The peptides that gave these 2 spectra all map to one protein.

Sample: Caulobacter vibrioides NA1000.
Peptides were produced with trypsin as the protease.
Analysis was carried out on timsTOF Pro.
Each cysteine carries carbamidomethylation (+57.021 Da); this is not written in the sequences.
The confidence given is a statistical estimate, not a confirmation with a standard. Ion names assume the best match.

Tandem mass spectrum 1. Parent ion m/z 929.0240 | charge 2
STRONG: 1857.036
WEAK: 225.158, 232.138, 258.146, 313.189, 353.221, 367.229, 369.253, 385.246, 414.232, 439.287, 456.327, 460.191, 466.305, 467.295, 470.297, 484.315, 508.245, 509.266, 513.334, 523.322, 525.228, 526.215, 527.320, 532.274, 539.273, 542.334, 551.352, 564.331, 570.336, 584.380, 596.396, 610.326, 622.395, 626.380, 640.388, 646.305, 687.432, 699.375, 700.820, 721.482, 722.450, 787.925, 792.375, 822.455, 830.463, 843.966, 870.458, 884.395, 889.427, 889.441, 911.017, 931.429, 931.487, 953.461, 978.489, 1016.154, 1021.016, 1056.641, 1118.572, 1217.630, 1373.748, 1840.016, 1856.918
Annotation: 232.138 = y2 +GR | 508.245 = y4 +FE | 792.375 = y6 +FH | 889.427 = y7 +P | 509.266 = y8++ +K | 1118.572 = y9 +T | 1217.630 = y10 +V | 1373.748 = y12 +GV | 843.966 = y15++ +LTV | 385.246 = b4 | 484.315 = b5 +V | 367.229 = b4-H2O | 466.305 = b5-H2O | 523.322 = b6-H2O | 622.395 = b7-H2O | 1857.036 = precursor
Peptide matches:
1) GILTVGVVTKPFHFEGR, 99%

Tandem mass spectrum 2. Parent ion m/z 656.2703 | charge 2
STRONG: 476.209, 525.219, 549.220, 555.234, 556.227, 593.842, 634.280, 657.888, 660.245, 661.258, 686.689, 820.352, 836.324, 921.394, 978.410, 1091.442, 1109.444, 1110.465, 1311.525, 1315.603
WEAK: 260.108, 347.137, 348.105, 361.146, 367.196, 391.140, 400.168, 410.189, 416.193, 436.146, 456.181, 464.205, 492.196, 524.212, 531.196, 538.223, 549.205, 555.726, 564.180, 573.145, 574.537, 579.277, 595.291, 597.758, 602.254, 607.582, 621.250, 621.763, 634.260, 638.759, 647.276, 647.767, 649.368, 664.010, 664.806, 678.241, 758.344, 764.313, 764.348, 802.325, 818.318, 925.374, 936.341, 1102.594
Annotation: 476.209 = y4 | 634.280 = y6 +GT | 820.352 = y8 +GE | 921.394 = y9 +T | 978.410 = y10 +G | 1109.444 = y11 +M | 555.234 = y11++ | 391.140 = b4 | 492.196 = b5 +T | 549.220 = b6 +G | 836.324 = b9 +EGT | 802.325 = y8-H2O | 1091.442 = y11-H2O | 531.196 = b6-H2O | 660.245 = b7-H2O | 818.318 = b9-H2O | 647.276 = precursor-H2O++ | 647.767 = precursor-NH3++ | 1311.525 = precursor | 347.137 = internal MGTG
Peptide matches:
1) AMMGTGEGTGEDR, 99%

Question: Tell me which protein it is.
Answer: Cell division protein FtsZ (ftsZ, B8H080).

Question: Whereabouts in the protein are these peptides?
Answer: GILTVGVVTKPFHFEGR (128-144), AMMGTGEGTGEDR (227-239).

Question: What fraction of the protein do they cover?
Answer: The peptides include 30 of the 508 residues of the protein (6%).